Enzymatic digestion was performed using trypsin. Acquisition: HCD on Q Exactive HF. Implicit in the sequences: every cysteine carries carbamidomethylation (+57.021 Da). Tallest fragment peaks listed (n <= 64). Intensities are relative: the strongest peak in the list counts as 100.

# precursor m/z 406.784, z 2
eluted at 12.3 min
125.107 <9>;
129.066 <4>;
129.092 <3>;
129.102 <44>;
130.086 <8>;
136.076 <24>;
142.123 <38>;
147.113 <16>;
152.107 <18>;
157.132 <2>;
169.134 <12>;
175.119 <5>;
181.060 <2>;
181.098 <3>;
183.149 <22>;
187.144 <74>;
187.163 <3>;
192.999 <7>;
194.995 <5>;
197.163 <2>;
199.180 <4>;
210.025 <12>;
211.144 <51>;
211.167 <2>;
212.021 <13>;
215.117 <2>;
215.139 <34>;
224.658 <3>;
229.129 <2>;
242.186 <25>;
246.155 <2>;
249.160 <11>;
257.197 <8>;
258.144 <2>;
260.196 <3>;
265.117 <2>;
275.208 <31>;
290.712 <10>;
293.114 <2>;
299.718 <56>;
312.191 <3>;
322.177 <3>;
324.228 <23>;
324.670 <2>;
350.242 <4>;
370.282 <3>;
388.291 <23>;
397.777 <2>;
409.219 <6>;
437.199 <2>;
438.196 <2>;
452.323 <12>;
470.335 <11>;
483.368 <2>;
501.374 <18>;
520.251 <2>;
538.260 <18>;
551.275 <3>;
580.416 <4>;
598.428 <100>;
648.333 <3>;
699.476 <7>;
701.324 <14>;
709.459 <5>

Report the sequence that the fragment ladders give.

The precursor at m/z 406.784, charge 2+, has a neutral mass of 811.553 Da.

The y-ion series, read from the C-terminus, with a start of 19.018 (water plus a proton):
y1 147.113: +128.095 = K
y2 275.208: +128.095 = K
y3 388.291: +113.083 = L/I
y4 501.374: +113.083 = L/I
y5 598.428: +97.054 = P
y6 699.476: +101.048 = T
Delta mass, final y ion to intact peptide (MH+): 113.08 = L/I

Starting from a proton (1.007), the b series reads from the N-terminus:
b2 215.139: +214.132 = a gap consistent with L/I + T
b3 312.191: +97.052 = P

Result: LTPLIKK, 811.553 Da (calculated). The mass differences alone cannot distinguish L from I.

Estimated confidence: confident, 99%
Peaks accounted for: 129.102 is y1-H2O; 130.086 is y1-NH3; 147.113 is y1; 183.149 is internal PL-CO; 187.144 is a2; 211.144 is internal PL; 215.139 is b2; 242.186 is internal IK; 257.197 is y2-H2O; 275.208 is y2; 299.718 is y5++; 312.191 is b3; 324.228 is internal PLI; 350.242 is y6++; 370.282 is y3-H2O; 388.291 is y3; 397.777 is p-H2O++; 452.323 is internal PLIK; 483.368 is y4-H2O; 501.374 is y4; 598.428 is y5; 699.476 is y6